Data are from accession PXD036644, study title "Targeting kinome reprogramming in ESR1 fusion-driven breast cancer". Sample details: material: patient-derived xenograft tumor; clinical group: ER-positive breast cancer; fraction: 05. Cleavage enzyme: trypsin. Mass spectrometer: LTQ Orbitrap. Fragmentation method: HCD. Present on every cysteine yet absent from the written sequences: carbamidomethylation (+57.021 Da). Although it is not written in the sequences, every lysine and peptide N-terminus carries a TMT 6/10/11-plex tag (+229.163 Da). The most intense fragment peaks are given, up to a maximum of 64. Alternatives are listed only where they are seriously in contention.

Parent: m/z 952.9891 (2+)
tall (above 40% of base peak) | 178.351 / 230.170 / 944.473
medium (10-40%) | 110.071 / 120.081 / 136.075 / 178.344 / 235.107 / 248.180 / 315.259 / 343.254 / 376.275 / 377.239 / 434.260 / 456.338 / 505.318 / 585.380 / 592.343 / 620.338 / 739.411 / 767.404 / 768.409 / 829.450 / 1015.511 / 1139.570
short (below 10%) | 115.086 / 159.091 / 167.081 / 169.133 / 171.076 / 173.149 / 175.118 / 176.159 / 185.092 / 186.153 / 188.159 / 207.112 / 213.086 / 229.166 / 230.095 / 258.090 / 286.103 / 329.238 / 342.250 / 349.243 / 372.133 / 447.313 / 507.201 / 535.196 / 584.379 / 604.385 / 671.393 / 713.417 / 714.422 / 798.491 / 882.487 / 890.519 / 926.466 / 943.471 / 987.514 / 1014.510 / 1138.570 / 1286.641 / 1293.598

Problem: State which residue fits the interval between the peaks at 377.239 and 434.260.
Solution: Measured gap 57.021 versus residue mass 57.021: a match to glycine (G).

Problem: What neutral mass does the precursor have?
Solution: It is 1903.964 Da, since (m/z − 1.00728) × 2 gives that value.

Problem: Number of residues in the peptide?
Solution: Residues: 11.

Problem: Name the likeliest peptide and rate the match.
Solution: FGWFPCNYVEK 99%

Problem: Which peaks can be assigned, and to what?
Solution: 120.081 F immonium, 136.075 Y immonium, 159.091 W immonium, 230.170 tag ion, 349.243 a1, 372.133 internal PCN, 376.275 y1, 377.239 b1, 434.260 b2, 505.318 y2, 535.196 internal PCNY, 592.343 a3, 604.385 y3, 620.338 b3, 739.411 a4, 767.404 b4, 944.473 p-NH3(2+), 1138.570 y7

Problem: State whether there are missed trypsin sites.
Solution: Zero missed sites.

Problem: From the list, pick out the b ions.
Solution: b1, b2, b3 and b4.

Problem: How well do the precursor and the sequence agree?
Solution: From the calculated m/z, 952.9921, an error of -3.2 ppm follows.